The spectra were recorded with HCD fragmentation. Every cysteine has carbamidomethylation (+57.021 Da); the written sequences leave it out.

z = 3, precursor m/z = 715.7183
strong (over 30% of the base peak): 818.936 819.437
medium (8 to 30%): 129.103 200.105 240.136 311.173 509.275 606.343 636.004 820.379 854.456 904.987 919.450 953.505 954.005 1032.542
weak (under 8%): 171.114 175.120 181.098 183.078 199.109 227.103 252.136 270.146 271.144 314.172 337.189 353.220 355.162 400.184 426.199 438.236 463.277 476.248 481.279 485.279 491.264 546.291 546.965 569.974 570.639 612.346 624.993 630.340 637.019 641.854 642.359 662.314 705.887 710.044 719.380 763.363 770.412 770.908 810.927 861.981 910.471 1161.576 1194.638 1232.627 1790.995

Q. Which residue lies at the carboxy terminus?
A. R = arginine.

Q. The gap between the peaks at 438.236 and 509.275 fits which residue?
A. Difference 71.039, in line with alanine (A) (residue mass 71.037).

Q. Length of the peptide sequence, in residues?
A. Length: 20 residues.

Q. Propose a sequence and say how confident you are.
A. [-17.0265]-QKPTAPEQAPAPARPYQGVR
ID confidence: 0.99
Competing matches: n/a

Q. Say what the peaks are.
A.
mz,ion
175.120,y1
719.380,y6
606.343,y11(2+)
641.854,y12(2+)
705.887,y13(2+)
770.412,y14(2+)
818.936,y15(2+)
854.456,y16(2+)
904.987,y17(2+)
953.505,y18(2+)
636.004,y18(3+)
240.136,b2
337.189,b3
438.236,b4
509.275,b5
1194.638,y11-NH3
491.264,b5-H2O
481.279,a5
710.044,parent-NH3(3+)
171.114,int. PT-CO
181.098,int. PT-H2O
199.109,int. PT
200.105,int. QA
227.103,int. PE
252.136,int. PTA-H2O
270.146,int. PTA
355.162,int. PEQ
426.199,int. APEQ
642.359,y12(2+) iso1
819.437,y15(2+) iso1
954.005,y18(2+) iso1